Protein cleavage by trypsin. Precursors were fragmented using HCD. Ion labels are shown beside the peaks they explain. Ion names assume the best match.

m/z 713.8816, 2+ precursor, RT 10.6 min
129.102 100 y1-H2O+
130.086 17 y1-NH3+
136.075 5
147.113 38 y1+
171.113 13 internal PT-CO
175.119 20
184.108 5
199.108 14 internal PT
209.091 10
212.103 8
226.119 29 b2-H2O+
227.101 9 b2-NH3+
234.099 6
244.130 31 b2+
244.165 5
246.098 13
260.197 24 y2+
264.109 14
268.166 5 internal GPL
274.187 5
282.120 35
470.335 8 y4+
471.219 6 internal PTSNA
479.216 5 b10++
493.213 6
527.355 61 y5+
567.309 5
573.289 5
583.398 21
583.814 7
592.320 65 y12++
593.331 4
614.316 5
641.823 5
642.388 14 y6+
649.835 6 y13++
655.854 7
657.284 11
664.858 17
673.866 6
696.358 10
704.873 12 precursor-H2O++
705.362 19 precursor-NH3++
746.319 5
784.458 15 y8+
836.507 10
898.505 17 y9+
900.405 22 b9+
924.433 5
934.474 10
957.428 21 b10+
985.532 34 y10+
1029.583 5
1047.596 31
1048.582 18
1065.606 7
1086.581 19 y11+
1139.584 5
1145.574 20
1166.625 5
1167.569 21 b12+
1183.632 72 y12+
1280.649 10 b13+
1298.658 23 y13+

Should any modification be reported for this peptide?
No modification to report.

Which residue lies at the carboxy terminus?
Lysine, symbol K.

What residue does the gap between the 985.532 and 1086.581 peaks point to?
Delta = 101.049; match: threonine (T) (residue mass 101.048).

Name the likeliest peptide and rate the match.
KDPTSNAADGPLLK
Conf.: 0.99

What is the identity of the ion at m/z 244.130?
The ion b2+ accounts for m/z 244.130: the first 2 residues (KD), charge 1+.

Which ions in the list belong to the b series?
b2, b9, b10, b12 and b13.

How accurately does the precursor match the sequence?
The error is +1.6 ppm, given a calculated m/z of 713.8805.